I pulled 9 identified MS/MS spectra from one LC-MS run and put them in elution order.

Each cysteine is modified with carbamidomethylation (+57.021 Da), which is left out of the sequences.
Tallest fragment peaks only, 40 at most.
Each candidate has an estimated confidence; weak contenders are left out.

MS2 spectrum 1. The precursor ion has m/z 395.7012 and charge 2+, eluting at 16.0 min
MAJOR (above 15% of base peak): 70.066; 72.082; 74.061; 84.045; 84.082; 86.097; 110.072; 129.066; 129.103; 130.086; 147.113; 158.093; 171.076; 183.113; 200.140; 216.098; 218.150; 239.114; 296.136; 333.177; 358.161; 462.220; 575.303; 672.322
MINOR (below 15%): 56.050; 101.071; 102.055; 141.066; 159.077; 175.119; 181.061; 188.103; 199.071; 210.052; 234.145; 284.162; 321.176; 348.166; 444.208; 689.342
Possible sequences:
1. TNLEDAK - 99%
Monoisotopic mass: 789.3868 Da | Precursor error: +1.3 ppm | Bond coverage: 6 of 6 | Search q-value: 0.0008
Annotation:
mz,ion
74.061,a1
84.045,imm(E-H2O)
84.082,imm(K-NH3)
86.097,imm(L/I)
102.055,imm(E)
129.103,y1-H2O
130.086,y1-NH3
147.113,y1
188.103,a2
199.071,b2-NH3
200.140,y2-H2O
216.098,b2
218.150,y2
333.177,y3
358.161,int. LED
444.208,y4-H2O
462.220,y4
575.303,y5
672.322,y6-NH3
689.342,y6

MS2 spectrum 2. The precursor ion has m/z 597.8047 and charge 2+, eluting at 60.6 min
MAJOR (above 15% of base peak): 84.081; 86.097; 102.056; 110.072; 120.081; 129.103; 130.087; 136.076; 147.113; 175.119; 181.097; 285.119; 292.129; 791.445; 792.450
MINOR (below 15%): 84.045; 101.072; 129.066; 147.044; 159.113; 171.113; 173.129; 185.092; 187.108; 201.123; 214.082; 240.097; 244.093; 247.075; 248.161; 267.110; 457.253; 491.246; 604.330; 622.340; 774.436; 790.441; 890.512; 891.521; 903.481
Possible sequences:
1. YQEGLLQDTK - 99%
Monoisotopic mass: 1193.5928 Da | Precursor error: +1.7 ppm | Bond coverage: 6 of 9 | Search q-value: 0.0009
Annotation:
mz,ion
84.045,imm(E-H2O)
84.081,imm(K-NH3)
86.097,imm(L/I)
101.072,imm(Q)
102.056,imm(E)
129.103,y1-H2O
130.087,y1-NH3
136.076,imm(Y)
147.113,y1
248.161,y2
292.129,b2
491.246,y4
604.330,y5
774.436,y7
903.481,y8

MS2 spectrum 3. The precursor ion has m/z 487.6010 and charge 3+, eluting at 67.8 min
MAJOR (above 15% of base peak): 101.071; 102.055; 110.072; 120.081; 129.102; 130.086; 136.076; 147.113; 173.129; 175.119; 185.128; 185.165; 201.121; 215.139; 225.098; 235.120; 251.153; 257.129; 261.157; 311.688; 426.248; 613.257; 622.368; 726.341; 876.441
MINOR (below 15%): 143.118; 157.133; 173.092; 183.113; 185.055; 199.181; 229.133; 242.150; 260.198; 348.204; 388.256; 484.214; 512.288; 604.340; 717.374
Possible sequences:
1. HSSTAELLPHLQK - 99%
Monoisotopic mass: 1459.7783 Da | Precursor error: +1.9 ppm | Bond coverage: 7 of 12 | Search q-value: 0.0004
Annotation:
mz,ion
101.071,imm(Q)
102.055,imm(E)
110.072,imm(H)
129.102,y1-H2O
130.086,y1-NH3
147.113,y1
225.098,b2
311.688,y5++
348.204,int. LPH
388.256,y3
484.214,b5
613.257,b6
622.368,y5
726.341,b7

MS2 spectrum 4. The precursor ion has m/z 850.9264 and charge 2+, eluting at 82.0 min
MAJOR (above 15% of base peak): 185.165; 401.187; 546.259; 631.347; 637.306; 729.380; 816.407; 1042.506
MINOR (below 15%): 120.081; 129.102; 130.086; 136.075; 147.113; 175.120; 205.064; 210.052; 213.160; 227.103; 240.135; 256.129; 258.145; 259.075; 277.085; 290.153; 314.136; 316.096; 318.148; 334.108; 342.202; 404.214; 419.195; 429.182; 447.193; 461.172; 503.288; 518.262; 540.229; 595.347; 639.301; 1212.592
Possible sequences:
1. LVEM[Oxidation]GIPESPEVQEK - 99%
Monoisotopic mass: 1699.8339 Da | Precursor error: +2.6 ppm | Bond coverage: 9 of 14 | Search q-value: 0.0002
Annotation:
mz,ion
129.102,y1-H2O
130.086,y1-NH3
147.113,y1
185.165,a2
205.064,int. M[Oxidation]G
213.160,b2
227.103,int. PE
258.145,y2-H2O
259.075,int. EM[Oxidation]-H2O
277.085,int. EM[Oxidation]
314.136,int. PES
316.096,int. EM[Oxidation]G-H2O
318.148,int. M[Oxidation]GI
334.108,int. EM[Oxidation]G
342.202,b3
404.214,y3
447.193,int. EM[Oxidation]GI
503.288,y4
518.262,a5
540.229,int. PESPE
546.259,b5
595.347,b6-CH4SO
639.301,int. PESPEV
729.380,y6
816.407,y7
1042.506,y9

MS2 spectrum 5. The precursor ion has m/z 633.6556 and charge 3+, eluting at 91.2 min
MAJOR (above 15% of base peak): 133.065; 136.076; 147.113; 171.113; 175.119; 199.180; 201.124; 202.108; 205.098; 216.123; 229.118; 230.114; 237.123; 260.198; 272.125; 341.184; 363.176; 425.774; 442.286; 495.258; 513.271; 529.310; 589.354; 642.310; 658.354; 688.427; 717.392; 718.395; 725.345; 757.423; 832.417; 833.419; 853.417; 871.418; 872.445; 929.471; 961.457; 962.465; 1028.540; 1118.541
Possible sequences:
1. TPAATAETQVGDVESGPLR - 99%
Monoisotopic mass: 1897.9381 Da | Precursor error: +3.6 ppm | Bond coverage: 10 of 18 | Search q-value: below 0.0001
Annotation:
mz,ion
171.113,a2
175.119,y1
201.124,int. VE-CO
229.118,int. VE
230.114,int. TQ
272.125,int. VGD
341.184,b4
495.258,b6-H2O
513.271,b6
529.310,y5
642.310,b7
658.354,y6
725.345,b8-H2O
757.423,y7
871.418,b9
872.445,y8
929.471,y9
1028.540,y10

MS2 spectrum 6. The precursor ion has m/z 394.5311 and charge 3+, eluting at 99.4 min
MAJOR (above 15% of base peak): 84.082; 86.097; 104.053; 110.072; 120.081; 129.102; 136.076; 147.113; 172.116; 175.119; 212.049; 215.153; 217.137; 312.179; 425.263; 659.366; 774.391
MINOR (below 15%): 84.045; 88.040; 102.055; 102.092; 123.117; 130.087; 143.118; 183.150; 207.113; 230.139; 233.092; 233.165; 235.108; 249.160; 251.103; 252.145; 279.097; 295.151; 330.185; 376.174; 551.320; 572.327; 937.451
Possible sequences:
1. MLYDSFIHR - 99%
Monoisotopic mass: 1180.5699 Da | Precursor error: +1.3 ppm | Bond coverage: 7 of 8 | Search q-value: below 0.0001
Annotation:
mz,ion
86.097,imm(L/I)
88.040,imm(D)
104.053,imm(M)
110.072,imm(H)
120.081,imm(F)
136.076,imm(Y)
175.119,y1
207.113,int. SF-CO
217.137,a2
235.108,int. SF
251.103,int. YD-CO
279.097,int. YD
295.151,y2-NH3
312.179,y2
330.185,y5++
425.263,y3
572.327,y4
659.366,y5
774.391,y6
937.451,y7

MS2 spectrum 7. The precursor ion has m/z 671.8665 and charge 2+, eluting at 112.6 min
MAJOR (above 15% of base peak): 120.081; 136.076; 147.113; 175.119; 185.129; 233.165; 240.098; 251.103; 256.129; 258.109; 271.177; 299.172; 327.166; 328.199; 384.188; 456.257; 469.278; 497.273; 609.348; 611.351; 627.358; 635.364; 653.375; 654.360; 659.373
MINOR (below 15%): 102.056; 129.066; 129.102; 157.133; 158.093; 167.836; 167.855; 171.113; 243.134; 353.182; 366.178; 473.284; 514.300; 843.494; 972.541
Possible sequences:
1. EQIEALGGGDLLK - 90%
Monoisotopic mass: 1341.7140 Da | Precursor error: +3.3 ppm | Bond coverage: 5 of 12 | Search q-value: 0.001
Annotation:
mz,ion
102.056,a1
129.102,y1-H2O
147.113,y1
240.098,b2-H2O
258.109,b2
353.182,b3-H2O
659.373,y7
843.494,y9
972.541,y10

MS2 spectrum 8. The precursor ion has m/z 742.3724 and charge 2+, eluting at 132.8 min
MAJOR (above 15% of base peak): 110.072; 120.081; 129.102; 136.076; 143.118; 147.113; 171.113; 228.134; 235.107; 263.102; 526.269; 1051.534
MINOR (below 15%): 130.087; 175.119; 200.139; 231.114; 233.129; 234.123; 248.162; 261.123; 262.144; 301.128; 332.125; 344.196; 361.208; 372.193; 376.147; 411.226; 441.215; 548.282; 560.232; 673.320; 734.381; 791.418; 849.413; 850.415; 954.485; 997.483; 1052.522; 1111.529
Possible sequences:
1. GLFDPYDTTIVDK - 99%
Monoisotopic mass: 1482.7242 Da | Precursor error: +4.1 ppm | Bond coverage: 7 of 12 | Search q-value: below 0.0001
Annotation:
mz,ion
120.081,imm(F)
129.102,y1-H2O
130.087,y1-NH3
136.076,imm(Y)
143.118,a2
147.113,y1
171.113,b2
233.129,int. PY-CO
235.107,int. FD-CO
261.123,int. PY
262.144,y2
263.102,int. FD
361.208,y3
526.269,y9++
791.418,y7
954.485,y8
1051.534,y9

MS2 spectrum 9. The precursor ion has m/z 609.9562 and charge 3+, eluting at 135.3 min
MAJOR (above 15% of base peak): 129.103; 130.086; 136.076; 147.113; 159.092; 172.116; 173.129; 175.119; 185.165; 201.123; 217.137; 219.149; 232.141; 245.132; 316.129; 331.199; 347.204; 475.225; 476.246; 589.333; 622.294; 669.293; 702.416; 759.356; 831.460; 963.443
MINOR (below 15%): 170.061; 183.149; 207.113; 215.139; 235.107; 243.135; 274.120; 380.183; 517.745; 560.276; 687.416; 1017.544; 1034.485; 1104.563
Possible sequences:
1. MIVFSTDAGFHFAGDGR - 99%
Monoisotopic mass: 1826.8410 Da | Precursor error: +3.2 ppm | Bond coverage: 9 of 16 | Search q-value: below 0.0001
Annotation:
mz,ion
175.119,y1
217.137,a2
232.141,y2
245.132,b2
380.183,y7++
475.225,y5
517.745,y10++
622.294,y6
669.293,y13++
759.356,y7
963.443,y9
1034.485,y10

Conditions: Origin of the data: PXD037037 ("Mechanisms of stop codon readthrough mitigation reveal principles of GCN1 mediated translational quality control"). The study's record names Caenorhabditis elegans and Homo sapiens. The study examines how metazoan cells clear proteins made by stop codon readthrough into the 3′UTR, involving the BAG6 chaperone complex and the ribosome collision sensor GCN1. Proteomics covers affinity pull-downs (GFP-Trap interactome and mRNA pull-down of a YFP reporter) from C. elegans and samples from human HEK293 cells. The proteins had been digested by trypsin. Spectra were recorded on Q Exactive HF using HCD fragmentation.